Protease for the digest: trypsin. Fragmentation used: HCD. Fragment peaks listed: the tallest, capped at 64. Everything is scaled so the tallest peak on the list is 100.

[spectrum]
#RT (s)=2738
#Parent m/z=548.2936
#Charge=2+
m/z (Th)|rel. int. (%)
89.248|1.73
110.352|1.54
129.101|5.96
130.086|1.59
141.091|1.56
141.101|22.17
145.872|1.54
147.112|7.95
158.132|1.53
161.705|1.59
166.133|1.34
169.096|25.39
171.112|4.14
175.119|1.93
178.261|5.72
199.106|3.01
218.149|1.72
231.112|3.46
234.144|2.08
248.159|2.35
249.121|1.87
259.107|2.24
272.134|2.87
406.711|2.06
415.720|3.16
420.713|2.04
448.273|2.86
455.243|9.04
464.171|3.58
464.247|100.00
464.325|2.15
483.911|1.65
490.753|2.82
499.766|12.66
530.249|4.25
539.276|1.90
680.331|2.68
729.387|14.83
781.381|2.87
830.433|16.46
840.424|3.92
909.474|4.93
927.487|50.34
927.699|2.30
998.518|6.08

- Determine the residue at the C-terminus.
  That is lysine (K).

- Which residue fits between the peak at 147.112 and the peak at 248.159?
  It works out to 101.047, which fits threonine (T) (residue mass 101.048).

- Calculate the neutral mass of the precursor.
  A neutral mass of 1094.573 Da follows from (m/z − 1.00728) × 2.

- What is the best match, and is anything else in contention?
  PAPTGSHSLTK
Confidence in the match: almost certain, 99%
Other contenders: nothing close

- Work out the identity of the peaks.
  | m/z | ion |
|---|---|
| 129.101 | y1-H2O |
| 130.086 | y1-NH3 |
| 141.101 | a2 |
| 147.112 | y1 |
| 169.096 | b2 |
| 171.112 | internal PT-CO |
| 199.106 | internal PT |
| 248.159 | y2 |
| 406.711 | y8-H2O(2+) |
| 415.720 | y8(2+) |
| 448.273 | y4 |
| 455.243 | y9-H2O(2+) |
| 464.247 | y9(2+) |
| 490.753 | y10-H2O(2+) |
| 499.766 | y10(2+) |
| 729.387 | y7 |
| 830.433 | y8 |
| 909.474 | y9-H2O |
| 927.487 | y9 |
| 998.518 | y10 |

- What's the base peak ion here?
  Ion: y9(2+). m/z: 464.247. Corresponds to the last 9 residues (PTGSHSLTK), charge 2+.

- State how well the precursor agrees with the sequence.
  The error is +0.6 ppm, given a calculated m/z of 548.2933.